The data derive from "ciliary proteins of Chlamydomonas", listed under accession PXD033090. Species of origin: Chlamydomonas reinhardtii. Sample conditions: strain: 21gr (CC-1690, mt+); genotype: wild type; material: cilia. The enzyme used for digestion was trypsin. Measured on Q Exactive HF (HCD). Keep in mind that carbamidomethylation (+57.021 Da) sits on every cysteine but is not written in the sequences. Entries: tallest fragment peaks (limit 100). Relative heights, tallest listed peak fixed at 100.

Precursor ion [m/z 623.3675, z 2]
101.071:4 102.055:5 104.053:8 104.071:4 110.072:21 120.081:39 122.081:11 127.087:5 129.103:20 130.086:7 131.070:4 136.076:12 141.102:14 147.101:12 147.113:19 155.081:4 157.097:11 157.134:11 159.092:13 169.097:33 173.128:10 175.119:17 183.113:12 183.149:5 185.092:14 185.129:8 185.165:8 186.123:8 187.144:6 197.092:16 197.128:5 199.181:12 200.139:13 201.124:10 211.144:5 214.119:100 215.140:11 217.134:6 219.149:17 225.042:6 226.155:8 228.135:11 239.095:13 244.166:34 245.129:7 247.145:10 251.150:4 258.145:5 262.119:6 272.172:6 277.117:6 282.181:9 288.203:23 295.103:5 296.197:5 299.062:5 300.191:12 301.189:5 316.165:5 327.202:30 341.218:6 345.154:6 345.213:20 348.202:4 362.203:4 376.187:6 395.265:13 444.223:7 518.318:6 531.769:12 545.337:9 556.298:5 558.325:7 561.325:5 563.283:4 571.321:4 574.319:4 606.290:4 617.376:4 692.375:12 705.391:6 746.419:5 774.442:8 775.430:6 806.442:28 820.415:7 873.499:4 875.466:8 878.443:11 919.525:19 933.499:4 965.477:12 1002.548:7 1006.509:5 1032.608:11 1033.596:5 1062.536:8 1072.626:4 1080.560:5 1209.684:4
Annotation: 147.113: y1 +K | 244.166: y2 +P | 345.213: y3 +T | 806.442: y7 | 919.525: y8 +I | 1032.608: y9 +L | 214.119: b2 +VN | 327.202: b3 +L | 129.103: y1-H2O | 130.086: y1-NH3 | 226.155: y2-H2O | 197.092: b2-NH3 | 186.123: a2 | 341.218: NLI internal | 120.081: immonium F
Proposed sequence: VNLINFTVTPK [firm]
Mods: none | Molecular formula: C58H96N14O16 | Monoisotopic mass: 1244.7129 Da | Precursor error: +6.1 ppm | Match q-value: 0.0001 | Observed mass: 1244.720 Da